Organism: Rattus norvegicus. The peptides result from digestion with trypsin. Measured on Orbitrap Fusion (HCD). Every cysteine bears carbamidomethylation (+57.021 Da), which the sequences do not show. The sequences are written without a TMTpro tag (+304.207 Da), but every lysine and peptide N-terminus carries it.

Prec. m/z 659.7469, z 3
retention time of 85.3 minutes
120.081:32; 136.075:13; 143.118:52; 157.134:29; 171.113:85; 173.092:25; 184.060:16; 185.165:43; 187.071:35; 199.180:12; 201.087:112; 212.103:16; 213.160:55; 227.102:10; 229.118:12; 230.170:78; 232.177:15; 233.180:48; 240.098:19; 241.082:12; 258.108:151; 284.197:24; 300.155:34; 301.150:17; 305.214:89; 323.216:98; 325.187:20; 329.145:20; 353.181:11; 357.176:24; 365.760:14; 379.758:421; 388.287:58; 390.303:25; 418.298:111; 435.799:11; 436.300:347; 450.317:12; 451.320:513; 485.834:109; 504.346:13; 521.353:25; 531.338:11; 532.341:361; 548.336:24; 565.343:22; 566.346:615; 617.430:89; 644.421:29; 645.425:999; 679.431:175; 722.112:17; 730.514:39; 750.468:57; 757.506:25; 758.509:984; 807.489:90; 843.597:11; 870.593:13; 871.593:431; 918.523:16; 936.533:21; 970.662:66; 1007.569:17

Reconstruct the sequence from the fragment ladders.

The uncharged mass of the precursor at m/z 659.7469 (3+) is 1976.219 Da.

With water plus a proton (19.018) as the starting point, the y ladder from the C-terminus reads:
y1 451.320: +432.302 = K(+304.21)
y2 566.346: +115.026 = D
y3 679.431: +113.085 = L/I
y4 750.468: +71.037 = A
y5 807.489: +57.021 = G
y6 936.533: +129.044 = E
y7 1007.569: +71.036 = A
From the last y ion to the intact peptide (MH+): 969.66 = an unresolved gap

Series: b; read from: N-terminus; start: a proton (1.007):
b1 418.298: +417.291 = L/I with the terminal +304.21
b2 532.341: +114.043 = N
b3 645.425: +113.084 = L/I
b4 758.509: +113.084 = L/I
b5 871.593: +113.084 = L/I
b6 970.662: +99.069 = V

Sequence matched: LNIIIVAEGAIDK (theoretical mass 1976.217 Da). Caveat: nothing in these steps tells L from I.

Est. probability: 0.99
Peaks accounted for: 451.320 is y1 +K, 566.346 is y2 +D, 679.431 is y3 +I, 750.468 is y4 +A, 807.489 is y5 +G, 936.533 is y6 +E, 1007.569 is y7 +A, 418.298 is b1 +L, 532.341 is b2 +N, 645.425 is b3 +I, 758.509 is b4 +I, 871.593 is b5 +I, 970.662 is b6 +V, 548.336 is y2-H2O, 918.523 is y6-H2O, 390.303 is a1, 504.346 is a2, 617.430 is a3, 730.514 is a4, 843.597 is a5, 143.118 is VA-CO internal, 171.113 is VA internal, 173.092 is AE-CO internal, 185.165 is IV-CO internal, 187.071 is EG internal, 201.087 is AE internal, 213.160 is IV internal, 229.118 is ID internal, 240.098 is AEG-H2O internal, 258.108 is AEG internal, 284.197 is IVA internal, 300.155 is VAE internal, 329.145 is AEGA internal, 357.176 is VAEG internal, 305.214 is cleaved tag